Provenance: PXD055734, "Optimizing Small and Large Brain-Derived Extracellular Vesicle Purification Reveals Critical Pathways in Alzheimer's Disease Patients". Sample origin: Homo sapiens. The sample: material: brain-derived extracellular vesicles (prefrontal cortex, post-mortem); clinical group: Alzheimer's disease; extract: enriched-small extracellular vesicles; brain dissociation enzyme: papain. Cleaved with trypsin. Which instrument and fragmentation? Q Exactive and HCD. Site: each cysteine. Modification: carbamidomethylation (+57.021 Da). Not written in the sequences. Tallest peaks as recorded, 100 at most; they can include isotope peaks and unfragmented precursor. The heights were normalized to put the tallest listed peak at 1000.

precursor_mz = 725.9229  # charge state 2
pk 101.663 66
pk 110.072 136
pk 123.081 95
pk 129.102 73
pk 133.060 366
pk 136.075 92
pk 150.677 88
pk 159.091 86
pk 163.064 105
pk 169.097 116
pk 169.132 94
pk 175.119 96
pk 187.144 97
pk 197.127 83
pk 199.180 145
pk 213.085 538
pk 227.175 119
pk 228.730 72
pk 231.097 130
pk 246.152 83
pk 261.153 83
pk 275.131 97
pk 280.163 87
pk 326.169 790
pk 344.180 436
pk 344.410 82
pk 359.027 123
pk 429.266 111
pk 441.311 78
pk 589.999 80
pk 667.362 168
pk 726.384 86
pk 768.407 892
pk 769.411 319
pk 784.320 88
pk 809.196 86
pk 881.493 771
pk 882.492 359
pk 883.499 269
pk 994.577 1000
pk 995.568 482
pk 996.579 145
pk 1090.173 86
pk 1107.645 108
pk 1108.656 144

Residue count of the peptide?
13 residues in total.

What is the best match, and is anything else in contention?
ETLILITNGLHAR, firm, 99%

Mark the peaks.
Imm-H = 110.072 | y1 = 175.119 | LI-CO internal = 199.180 | b2-H2O = 213.085 | LI internal = 227.175 | b2 = 231.097 | y2 = 246.152 | b3-H2O = 326.169 | b3 = 344.180 | y6 = 667.362 | y7 = 768.407 | y7 M+1 = 769.411 | y8 = 881.493 | y8 M+1 = 882.492 | y8 M+2 = 883.499 | y9 = 994.577

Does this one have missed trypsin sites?
Zero.